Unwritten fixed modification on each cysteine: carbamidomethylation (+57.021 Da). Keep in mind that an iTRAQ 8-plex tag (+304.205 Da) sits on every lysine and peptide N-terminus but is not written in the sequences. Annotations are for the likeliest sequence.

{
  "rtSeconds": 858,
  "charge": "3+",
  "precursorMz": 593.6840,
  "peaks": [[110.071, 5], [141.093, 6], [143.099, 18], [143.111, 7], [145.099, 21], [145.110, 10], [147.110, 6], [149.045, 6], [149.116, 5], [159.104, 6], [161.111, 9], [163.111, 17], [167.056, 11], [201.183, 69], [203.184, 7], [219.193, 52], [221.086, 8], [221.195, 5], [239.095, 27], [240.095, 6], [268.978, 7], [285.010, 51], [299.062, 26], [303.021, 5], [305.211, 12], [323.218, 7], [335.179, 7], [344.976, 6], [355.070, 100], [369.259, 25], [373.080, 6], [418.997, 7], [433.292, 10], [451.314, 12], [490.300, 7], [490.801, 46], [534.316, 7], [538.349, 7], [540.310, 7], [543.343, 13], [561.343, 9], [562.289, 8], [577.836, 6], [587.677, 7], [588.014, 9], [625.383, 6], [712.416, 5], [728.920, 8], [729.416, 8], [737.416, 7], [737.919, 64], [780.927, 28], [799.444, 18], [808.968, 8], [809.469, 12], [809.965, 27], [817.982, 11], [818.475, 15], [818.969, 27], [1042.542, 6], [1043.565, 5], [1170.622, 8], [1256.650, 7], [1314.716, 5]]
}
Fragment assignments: 451.314 (y1+ +K), 538.349 (y2+ +S), 625.383 (y3+ +S), 712.416 (y4+ +S), 799.444 (y5+ +S), 1042.542 (y7+ +QD), 369.259 (b1++ +K), 433.292 (b2++ +Q), 490.801 (b3++ +D), 534.316 (b4++ +S), 577.836 (b5++ +S), 587.677 (precursor-H2O+++), 588.014 (precursor-NH3+++), 305.211 (intact tag)
Best match: KQDSSSSK
Match confidence: 99%
Monoisotopic mass: 1778.0302 Da; Bonds covered: 7 of 7; From protein: Cytoplasmic phosphatidylinositol transfer protein 1 (C7M84_010490, A0A423T3W9)

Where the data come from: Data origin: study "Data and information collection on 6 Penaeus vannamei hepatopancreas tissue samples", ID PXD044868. The sample analysed here came from Penaeus vannamei. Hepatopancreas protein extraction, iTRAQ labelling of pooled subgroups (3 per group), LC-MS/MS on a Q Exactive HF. Experimental condition: material: hepatopancreas; treatment: white spot syndrome virus infection; time: 12 h post infection. Enzyme: trypsin. Spectra from Q Exactive HF.